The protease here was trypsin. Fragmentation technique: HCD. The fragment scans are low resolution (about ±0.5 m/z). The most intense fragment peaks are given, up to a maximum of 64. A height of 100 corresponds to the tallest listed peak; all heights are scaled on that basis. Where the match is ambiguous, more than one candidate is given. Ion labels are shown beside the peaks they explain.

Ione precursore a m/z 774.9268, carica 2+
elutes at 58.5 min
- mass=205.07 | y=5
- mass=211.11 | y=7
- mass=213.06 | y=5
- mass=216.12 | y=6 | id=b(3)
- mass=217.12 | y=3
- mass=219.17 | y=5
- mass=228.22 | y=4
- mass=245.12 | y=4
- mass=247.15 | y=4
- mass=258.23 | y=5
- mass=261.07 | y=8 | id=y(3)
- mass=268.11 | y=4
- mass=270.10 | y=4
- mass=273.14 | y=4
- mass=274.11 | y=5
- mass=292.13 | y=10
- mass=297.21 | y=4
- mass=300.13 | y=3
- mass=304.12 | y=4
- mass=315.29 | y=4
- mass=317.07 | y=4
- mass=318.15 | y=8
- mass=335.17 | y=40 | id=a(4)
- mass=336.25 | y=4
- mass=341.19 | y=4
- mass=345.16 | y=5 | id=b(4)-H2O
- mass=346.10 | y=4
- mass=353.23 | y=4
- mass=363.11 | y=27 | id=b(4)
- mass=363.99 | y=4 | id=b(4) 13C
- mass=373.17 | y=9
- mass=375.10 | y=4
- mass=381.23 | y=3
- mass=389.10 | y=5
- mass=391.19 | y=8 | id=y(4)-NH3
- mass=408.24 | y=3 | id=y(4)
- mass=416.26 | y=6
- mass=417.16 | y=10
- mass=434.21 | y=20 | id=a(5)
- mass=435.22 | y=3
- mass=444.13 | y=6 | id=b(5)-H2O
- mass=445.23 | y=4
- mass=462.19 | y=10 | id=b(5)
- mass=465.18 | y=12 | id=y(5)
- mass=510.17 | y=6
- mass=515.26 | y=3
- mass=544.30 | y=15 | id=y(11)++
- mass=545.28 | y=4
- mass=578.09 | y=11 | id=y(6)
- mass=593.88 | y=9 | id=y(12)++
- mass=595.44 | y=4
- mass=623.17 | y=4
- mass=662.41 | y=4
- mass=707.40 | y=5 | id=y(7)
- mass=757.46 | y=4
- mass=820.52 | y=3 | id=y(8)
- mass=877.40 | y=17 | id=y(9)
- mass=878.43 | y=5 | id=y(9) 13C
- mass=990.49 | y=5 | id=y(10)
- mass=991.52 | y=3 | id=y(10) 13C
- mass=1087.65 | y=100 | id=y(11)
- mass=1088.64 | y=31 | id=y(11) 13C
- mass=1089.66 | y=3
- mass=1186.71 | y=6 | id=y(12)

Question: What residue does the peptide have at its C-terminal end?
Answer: Lysine (K)

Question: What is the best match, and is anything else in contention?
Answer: ASGFVPIGLELGFGGK, probability 99%